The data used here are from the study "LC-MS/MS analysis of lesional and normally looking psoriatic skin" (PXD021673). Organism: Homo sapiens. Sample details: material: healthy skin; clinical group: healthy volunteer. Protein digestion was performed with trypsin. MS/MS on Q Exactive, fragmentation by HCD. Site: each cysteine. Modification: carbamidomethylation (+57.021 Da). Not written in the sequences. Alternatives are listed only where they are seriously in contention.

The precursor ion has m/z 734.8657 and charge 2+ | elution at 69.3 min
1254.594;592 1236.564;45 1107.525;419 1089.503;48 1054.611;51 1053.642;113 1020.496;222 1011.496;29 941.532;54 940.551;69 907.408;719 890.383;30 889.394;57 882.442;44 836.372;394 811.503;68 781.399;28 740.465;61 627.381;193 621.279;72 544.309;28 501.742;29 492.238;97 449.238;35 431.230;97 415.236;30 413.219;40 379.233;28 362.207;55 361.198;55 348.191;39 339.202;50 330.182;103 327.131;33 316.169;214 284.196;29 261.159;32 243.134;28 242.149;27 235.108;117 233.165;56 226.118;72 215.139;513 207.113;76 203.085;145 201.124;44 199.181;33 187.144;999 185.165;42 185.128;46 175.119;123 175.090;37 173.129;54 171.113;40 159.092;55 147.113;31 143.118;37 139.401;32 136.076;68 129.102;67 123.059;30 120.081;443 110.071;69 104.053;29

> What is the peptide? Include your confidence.
TIFSLATNEMWR [99%]

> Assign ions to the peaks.
104.05 -> imm M; 120.08 -> imm F; 159.09 -> imm W; 173.13 -> SL-CO internal; 175.12 -> y1+; 185.13 -> LA internal; 187.14 -> a2+; 201.12 -> SL internal; 207.11 -> FS-CO internal; 215.14 -> b2+; 233.17 -> IF-CO internal; 235.11 -> FS internal; 261.16 -> IF internal; 330.18 -> IFS-H2O internal; 348.19 -> IFS internal; 361.20 -> y2+; 362.21 -> b3+; 431.23 -> b4-H2O+; 449.24 -> b4+; 492.24 -> y3+; 501.74 -> y8-H2O++; 544.31 -> b5-H2O+; 621.28 -> y4+; 836.37 -> y6+; 889.39 -> y7-H2O+; 890.38 -> y7-NH3+; 907.41 -> y7+; 1020.50 -> y8+; 1107.53 -> y9+; 1254.59 -> y10+

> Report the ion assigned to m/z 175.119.
m/z 175.119 is labelled y1+, which refers to the last residue (R), charge 1+.

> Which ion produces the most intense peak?
The peak at m/z 187.144 is the ion a2+, which here means the first 2 residues (TI), charge 1+, minus CO.

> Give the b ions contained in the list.
b2, b3 and b4.